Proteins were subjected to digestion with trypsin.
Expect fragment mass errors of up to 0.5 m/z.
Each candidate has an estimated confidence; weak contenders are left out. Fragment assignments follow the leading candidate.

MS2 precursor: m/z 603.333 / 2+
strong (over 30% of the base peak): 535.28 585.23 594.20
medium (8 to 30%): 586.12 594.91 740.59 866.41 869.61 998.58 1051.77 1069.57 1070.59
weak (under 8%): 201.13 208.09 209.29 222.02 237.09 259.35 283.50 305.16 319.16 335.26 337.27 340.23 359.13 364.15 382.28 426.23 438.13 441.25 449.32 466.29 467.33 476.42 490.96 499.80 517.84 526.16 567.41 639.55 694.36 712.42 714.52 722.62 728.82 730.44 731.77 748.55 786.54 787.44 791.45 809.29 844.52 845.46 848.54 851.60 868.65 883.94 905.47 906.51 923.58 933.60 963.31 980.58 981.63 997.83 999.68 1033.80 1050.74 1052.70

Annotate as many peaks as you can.
340.23 = y3 +GQK[Label:13C(6)15N(2)] | 476.42 = y4 +K[Label:13C(6)15N(2)] | 639.55 = y5 +Y | 740.59 = y6 +T | 869.61 = y7 +E | 998.58 = y8 +E | 1069.57 = y9 +A | 535.28 = y9^2 | 208.09 = b2 +K[Label:13C(6)15N(2)]A | 337.27 = b3 +E | 466.29 = b4 +E | 567.41 = b5 +T | 730.44 = b6 +Y | 866.41 = b7 +K[Label:13C(6)15N(2)] | 1051.77 = b9 +GQ | 851.60 = y7-H2O | 980.58 = y8-H2O | 319.16 = b3-H2O | 449.32 = b4-NH3 | 848.54 = b7-H2O | 905.47 = b8-H2O | 1033.80 = b9-H2O | 594.20 = parent-H2O^2 | 999.68 = y8 13C | 1070.59 = y9 13C

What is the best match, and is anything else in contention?
1) K[Label:13C(6)15N(2)]AEETYK[Label:13C(6)15N(2)]GQK[Label:13C(6)15N(2)] [almost certain, 99%]

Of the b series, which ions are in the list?
b2, b3, b4, b5, b6, b7 and b9.

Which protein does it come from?
Uncharacterized protein (NWMN_0364, A0A0H3K685), residues 61 to 70.

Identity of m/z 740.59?
The signal at m/z 740.59 is annotated y6: the last 6 residues (TYKGQK), charge 1+.

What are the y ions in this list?
y3, y4, y5, y6, y7, y8 and y9.